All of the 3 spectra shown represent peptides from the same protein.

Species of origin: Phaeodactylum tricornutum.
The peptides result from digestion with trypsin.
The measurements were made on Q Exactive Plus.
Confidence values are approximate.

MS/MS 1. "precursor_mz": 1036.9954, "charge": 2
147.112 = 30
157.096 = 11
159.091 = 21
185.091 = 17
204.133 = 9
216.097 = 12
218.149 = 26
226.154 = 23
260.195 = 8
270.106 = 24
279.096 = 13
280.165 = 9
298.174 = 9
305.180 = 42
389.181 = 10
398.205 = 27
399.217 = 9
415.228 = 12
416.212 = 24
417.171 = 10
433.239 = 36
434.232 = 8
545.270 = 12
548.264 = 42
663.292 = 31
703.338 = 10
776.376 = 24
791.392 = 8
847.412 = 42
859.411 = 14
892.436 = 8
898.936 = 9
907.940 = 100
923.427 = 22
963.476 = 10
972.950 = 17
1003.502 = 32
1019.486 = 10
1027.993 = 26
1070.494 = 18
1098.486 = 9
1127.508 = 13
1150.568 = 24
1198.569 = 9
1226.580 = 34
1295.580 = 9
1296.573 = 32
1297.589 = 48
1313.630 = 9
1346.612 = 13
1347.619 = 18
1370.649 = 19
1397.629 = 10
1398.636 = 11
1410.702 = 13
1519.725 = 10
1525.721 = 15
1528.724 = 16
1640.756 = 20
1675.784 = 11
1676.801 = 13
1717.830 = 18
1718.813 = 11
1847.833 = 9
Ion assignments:
  147.112 y1+
  218.149 y2+
  305.180 y3+
  433.239 y4+
  548.264 y5+
  663.292 y6+
  776.376 y7+
  847.412 y8+
  1003.502 y10+
  1150.568 y11+
  1313.630 y12+
  1370.649 y13+
  1528.724 y15+
  1675.784 y16+
  1847.833 y18+
  972.950 y19++
  226.154 b2+
  398.205 b4+
  545.270 b5+
  703.338 b7+
  923.427 b9+
  1070.494 b10+
  1127.508 b11+
  1226.580 b12+
  1410.702 b14+
  1525.721 b15+
  1640.756 b16+
  415.228 y4-H2O+
  416.212 y4-NH3+
  1027.993 parent-H2O++
  157.096 internal-GV
  216.097 internal-QS
  270.106 internal-PGD
  1676.801 y16+ 13C
Top hit: KPGDFGTGYFGVALDDQSAK
Assignment confidence: 99%

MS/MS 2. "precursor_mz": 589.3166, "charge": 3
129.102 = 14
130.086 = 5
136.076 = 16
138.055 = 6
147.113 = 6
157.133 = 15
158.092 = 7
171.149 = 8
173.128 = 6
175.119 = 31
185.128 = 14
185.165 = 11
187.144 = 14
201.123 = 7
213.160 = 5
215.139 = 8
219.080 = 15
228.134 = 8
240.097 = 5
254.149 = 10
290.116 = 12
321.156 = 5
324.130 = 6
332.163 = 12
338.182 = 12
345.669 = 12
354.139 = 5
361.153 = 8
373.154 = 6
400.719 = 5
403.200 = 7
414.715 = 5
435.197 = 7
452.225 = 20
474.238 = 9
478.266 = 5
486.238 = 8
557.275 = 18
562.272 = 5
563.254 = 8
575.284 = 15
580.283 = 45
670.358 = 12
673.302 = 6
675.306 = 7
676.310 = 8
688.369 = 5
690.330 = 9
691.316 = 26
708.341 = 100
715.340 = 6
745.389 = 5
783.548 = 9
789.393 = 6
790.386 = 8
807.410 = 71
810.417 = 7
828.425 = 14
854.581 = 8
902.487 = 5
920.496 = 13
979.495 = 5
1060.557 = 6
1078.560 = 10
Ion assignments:
  175.119 y1+
  338.182 y2+
  452.225 y3+
  580.283 y4+
  708.341 y5+
  807.410 y6+
  920.496 y7+
  1078.560 y9+
  185.128 b2+
  332.163 b3+
  403.200 b4+
  474.238 b5+
  575.284 b6+
  688.369 b7+
  745.389 b8+
  158.092 y1-NH3+
  321.156 y2-NH3+
  435.197 y3-NH3+
  562.272 y4-H2O+
  563.254 y4-NH3+
  691.316 y5-NH3+
  790.386 y6-NH3+
  1060.557 y9-H2O+
  557.275 b6-H2O+
  670.358 b7-H2O+
  828.425 b9-H2O+
  157.133 a2+
  185.165 internal-LV-CO
  187.144 internal-TL-CO
  213.160 internal-LV
  215.139 internal-TL
  219.080 internal-AM[+15.9949]
  228.134 internal-VQ
  290.116 internal-AM[+15.9949]A
  361.153 internal-AM[+15.9949]AA
  136.076 immonium Y
Top hit: IAM[+15.9949]AATLGTLVQQNYR
Assignment confidence: 99%

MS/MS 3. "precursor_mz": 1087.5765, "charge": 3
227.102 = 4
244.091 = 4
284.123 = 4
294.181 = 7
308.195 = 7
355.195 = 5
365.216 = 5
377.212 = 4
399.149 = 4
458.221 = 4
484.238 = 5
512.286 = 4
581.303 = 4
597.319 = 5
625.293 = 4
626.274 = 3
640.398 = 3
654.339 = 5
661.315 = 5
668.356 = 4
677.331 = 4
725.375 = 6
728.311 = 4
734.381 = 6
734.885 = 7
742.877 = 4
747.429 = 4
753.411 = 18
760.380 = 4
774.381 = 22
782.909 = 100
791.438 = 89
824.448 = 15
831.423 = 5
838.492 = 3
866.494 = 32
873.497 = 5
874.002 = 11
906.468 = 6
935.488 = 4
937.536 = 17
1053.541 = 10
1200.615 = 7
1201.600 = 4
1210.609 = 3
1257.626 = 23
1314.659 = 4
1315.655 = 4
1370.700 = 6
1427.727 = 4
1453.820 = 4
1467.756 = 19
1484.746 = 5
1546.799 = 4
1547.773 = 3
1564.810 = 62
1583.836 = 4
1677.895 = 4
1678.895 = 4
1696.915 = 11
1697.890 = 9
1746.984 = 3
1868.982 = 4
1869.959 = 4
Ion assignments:
  377.212 y3+
  581.303 y5+
  791.438 y7+
  906.468 y8+
  1053.541 y9+
  1200.615 y10+
  1257.626 y11+
  1370.700 y12+
  1467.756 y13+
  734.381 y13++
  1564.810 y14+
  782.909 y14++
  1677.895 y15+
  661.315 b7+
  760.380 b8+
  831.423 b9+
  1314.659 b13+
  1427.727 b14+
  1484.746 b15+
  742.877 b15++
  1583.836 b16+
  1696.915 b17+
  725.375 y13-H2O++
  1546.799 y14-H2O+
  1547.773 y14-NH3+
  244.091 b3-H2O+
  458.221 b5-H2O+
  1678.895 b17-H2O+
  227.102 internal-PE
  308.195 internal-LPP
  355.195 internal-PEK
  365.216 internal-PPIG
  484.238 internal-PEKE
  512.286 internal-PPIGF
  597.319 internal-PEKEI
  677.331 internal-PIGFFD
  734.885 y13++ 13C
  1315.655 b13+ 13C
Top hit: SSSTLNAVAPEKEIGVLPPIGFFDPLGFTTR
Assignment confidence: 99%

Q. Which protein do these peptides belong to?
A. Protein fucoxanthin chlorophyll a/c protein (Lhcf17, B7GC99).

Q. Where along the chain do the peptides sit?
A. SSSTLNAVAPEKEIGVLPPIGFFDPLGFTTR (27-57), IAMAATLGTLVQQNYR (80-95), KPGDFGTGYFGVALDDQSAK (147-166).

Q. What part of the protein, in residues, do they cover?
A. Coverage: 67 of 206 residues, 33%.